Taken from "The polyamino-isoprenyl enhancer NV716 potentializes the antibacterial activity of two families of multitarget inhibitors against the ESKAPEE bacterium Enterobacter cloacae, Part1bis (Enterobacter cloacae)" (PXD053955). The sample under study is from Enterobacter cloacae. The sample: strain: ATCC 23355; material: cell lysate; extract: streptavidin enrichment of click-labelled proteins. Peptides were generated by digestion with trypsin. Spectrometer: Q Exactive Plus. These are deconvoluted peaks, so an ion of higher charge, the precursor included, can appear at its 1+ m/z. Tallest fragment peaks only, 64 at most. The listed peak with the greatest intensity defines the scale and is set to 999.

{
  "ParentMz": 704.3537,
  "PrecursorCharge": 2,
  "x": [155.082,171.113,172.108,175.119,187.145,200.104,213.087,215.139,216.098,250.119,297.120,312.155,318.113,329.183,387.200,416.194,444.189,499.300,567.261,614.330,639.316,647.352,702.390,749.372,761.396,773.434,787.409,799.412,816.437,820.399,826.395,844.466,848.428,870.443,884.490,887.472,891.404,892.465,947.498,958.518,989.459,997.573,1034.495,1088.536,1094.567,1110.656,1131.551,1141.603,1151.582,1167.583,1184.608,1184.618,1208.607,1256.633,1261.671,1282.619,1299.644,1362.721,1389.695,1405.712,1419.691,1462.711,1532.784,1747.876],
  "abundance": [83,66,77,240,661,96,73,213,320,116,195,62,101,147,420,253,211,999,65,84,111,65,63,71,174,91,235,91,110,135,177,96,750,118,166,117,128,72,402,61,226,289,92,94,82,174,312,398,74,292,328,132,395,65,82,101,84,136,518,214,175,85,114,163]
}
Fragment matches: y1 +R (175.119), y4 +PNI (499.300), y5 +D (614.330), y6 +F (761.396), y7 +S (848.428), y8 +V (947.498), y9 +F (1094.567), y10 +G (1151.582), y11 +G (1208.607), b2 +QA (200.104), b4-NH3 (297.120), b5-NH3 (444.189), b9-H2O (891.404), a2 (172.108)
Top hit: QAGGFVSFDPNIR
Reliability: 99%
Mods: none
Elemental formula: C63H94N18O19
Monoisotopic mass: 1406.6943 Da
Error: -1.0 ppm
Cleavages seen: 9 of 12
Protein match: Aminoimidazole riboside kinase (HWQ14_16145, A0A7H8UH07)
Location: 147-159
Organism: Enterobacter cloacae
Precursor neutral mass: 1406.693 Da
Order not shown by the fragments: Q1-A2, P10-I12